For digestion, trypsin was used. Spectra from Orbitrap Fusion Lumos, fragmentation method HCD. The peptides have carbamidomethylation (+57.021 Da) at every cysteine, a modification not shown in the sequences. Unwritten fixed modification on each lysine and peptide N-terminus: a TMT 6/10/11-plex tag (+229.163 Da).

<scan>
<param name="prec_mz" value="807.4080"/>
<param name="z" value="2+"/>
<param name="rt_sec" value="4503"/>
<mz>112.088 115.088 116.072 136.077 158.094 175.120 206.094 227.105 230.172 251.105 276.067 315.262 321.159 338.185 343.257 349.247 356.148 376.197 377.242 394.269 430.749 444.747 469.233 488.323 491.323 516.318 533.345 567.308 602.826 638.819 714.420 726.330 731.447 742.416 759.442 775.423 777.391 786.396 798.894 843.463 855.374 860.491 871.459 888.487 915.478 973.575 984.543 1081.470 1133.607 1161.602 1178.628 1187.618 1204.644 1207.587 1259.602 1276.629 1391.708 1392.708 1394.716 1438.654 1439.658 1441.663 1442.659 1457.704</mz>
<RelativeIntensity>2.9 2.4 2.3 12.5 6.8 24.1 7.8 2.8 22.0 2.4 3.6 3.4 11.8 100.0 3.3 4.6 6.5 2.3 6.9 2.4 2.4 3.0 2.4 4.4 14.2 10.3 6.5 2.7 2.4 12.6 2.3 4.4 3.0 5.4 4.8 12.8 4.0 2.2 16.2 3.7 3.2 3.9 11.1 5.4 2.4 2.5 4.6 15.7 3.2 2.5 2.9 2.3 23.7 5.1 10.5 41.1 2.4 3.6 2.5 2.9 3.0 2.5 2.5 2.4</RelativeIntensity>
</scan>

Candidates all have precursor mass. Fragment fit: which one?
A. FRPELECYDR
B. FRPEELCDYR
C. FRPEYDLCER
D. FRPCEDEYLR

B fits best. Series b and y, matched ions: 8 for A, 13 for B, 7 for C and 5 for D.

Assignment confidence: very high, 99%
Peaks accounted for:
338.185	y2+
1276.629	b8+
175.120	y1+
230.172	tag ion
798.894	parent-NH3++
1081.470	y8+
638.819	b8++
136.077	immonium Y
321.159	y2-NH3+
871.459	b5-NH3+
1259.602	b8-NH3+
516.318	b2-NH3+
377.242	b1+
158.094	y1-NH3+
356.148	internal-PEE
533.345	b2+
888.487	b5+
742.416	b4-NH3+
759.442	b4+
349.247	a1+
984.543	b6-NH3+
726.330	y5+
860.491	a5+
276.067	internal-CD
1133.607	a7+
855.374	y6+
444.747	b5++
731.447	a4+
112.088	immonium R-NH3
227.105	internal-PE
1161.602	b7+
469.233	internal-PEEL